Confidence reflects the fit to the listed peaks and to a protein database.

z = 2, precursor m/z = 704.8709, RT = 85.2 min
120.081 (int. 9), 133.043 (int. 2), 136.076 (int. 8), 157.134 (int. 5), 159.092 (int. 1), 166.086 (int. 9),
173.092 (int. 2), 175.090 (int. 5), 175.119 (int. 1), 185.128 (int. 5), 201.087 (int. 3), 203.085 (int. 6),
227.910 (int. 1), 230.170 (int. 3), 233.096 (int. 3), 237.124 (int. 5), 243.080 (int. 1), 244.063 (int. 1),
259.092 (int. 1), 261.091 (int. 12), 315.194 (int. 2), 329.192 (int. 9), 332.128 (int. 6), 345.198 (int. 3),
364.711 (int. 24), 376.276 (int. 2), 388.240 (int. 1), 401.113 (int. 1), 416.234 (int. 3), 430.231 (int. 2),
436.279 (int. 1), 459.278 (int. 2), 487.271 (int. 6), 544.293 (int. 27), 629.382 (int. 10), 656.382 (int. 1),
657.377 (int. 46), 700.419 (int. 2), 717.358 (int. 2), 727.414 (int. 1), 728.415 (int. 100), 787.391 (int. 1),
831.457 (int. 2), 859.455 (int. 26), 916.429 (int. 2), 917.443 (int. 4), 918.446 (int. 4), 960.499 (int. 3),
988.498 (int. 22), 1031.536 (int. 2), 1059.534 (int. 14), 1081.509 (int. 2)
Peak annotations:
166.09,y1 +F
237.12,y2 +A
345.20,b1 +[TMT6plex]-D
416.23,b2 +A
487.27,b3 +A
544.29,b4 +G
657.38,b5 +I
728.42,b6 +A
859.46,b7 +M
988.50,b8 +E
1059.53,b9 +A
388.24,a2
459.28,a3
629.38,a5
700.42,a6
831.46,a7
960.50,a8
1031.54,a9
157.13,internal IA-CO
173.09,internal EA-CO
175.09,internal AM-CO
185.13,internal IA
201.09,internal EA
203.09,internal AM
233.10,internal ME-CO
243.08,internal ME-H2O
261.09,internal ME
332.13,internal AME
120.08,Imm-F
230.17,cleaved tag
Best candidate: [TMT6plex]-DAAGIAMEAIAF (0.99)
PTMs: a TMT 6/10/11-plex tag on the N-terminus; Explained intensity: 82%; Protein: Signal recognition particle receptor subunit alpha (SRPRA, P08240); Residues: 497-508; Organism: Homo sapiens; Precursor neutral mass: 1407.727 Da; Specificity: one end was not made by the enzyme; Order not fixed by the main ion series: none

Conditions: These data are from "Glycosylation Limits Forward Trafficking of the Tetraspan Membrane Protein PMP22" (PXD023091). This one is from Homo sapiens. The study asks how N-glycosylation and ER quality control factors limit plasma membrane trafficking of PMP22 and its Charcot-Marie-Tooth disease variants. Myc-tagged wild type, glycosylation-deficient N41Q and unstable L16P PMP22 were expressed in HEK293 cells and co-immunoprecipitated with anti-myc beads; interacting proteins were quantified by TMT 6-plex against mock (untagged) controls. Experimental condition: strain: HEK293; material: cell lysate; treatment: anti-myc co-immunoprecipitation (PMP22 bait); extract: anti-myc immunoprecipitate; method: TMT 6-plex, MudPIT LC-MS/MS. Digestion protease: trypsin. Ion dissociation was performed by HCD.